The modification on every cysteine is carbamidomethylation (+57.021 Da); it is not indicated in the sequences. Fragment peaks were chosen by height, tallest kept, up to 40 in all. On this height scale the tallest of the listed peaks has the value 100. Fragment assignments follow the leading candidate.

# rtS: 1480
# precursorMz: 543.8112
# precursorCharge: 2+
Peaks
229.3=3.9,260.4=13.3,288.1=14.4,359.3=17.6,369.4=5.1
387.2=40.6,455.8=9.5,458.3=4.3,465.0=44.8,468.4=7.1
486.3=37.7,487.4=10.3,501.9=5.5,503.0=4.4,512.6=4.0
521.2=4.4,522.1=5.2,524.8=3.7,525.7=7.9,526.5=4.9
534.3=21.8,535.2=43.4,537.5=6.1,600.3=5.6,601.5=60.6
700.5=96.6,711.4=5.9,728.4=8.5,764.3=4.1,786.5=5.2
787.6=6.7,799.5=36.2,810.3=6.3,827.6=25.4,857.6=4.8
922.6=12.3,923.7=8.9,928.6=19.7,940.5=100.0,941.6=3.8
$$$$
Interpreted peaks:
y2	260.4
b3	288.1
y3	359.3
b4	387.2
y8-H2O²⁺	455.8
a5	458.3
y8²⁺	465.0
b5-H2O	468.4
b5	486.3
parent-H2O²⁺	535.2
b6	600.3
y5	601.5
y6	700.5
b7-NH3	711.4
b7	728.4
y7	799.5
b8	827.6
b9-H2O	922.6
b9-H2O M+1	923.7
y8	928.6
b9	940.5
b9 M+1	941.6
Assignment: SAEVVNQVIK
How sure: firm, 99%
Calculated mass: 1085.6081 Da | Explained intensity: 84% | Bond coverage: 8 of 9 | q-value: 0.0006 | Neutral mass: 1085.608 Da | Order not shown by the fragments: S1-A2

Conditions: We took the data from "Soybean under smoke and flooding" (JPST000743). Protease used: trypsin. Tandem mass spectra were obtained on LTQ Orbitrap. MS2 resolution: low (0.5 m/z tolerance).